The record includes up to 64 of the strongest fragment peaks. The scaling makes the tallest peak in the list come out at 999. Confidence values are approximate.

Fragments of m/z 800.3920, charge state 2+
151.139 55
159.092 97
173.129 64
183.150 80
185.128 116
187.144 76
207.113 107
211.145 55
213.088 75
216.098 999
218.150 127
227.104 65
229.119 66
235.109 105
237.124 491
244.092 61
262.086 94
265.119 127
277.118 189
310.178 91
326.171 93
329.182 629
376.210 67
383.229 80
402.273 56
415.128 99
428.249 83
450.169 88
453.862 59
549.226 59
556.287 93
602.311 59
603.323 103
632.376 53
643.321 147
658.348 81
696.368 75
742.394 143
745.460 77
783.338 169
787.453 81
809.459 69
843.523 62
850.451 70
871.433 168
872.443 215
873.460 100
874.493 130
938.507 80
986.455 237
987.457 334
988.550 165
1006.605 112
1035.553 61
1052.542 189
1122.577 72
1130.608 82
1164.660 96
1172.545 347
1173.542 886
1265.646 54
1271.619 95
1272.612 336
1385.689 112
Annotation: imm W at 159.092, y1 at 185.128, b2 at 216.098, b3 at 329.182, b4 at 428.249, y4 at 556.287, y5 at 643.321, y6 at 742.394, y7 at 871.433, y8 at 986.455, y9 at 1172.545, y10 at 1271.619
Best hit: TNLVWDEVSGQWR(+10.01)
Confidence: 0.99
Elemental formula: C65[13C]6H104N16[15N]4O22; Monoisotopic mass: 1598.7717 Da; Precursor mass error: -1.4 ppm; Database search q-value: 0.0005; Protein match: Ribosome biogenesis regulatory protein homolog (RRS1, Q15050); Organism: Homo sapiens; Residues whose order the peaks leave open: T1-N2, G10-W12

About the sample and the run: Sample species: Homo sapiens. Recorded for this sample: strain: HAP1; material: cells; dose: 5 µM; time: 4 hours; extract: diGly (ubiquitin remnant) peptide enrichment. Digestion enzyme: trypsin. How were the spectra acquired? On Q Exactive Plus, using HCD.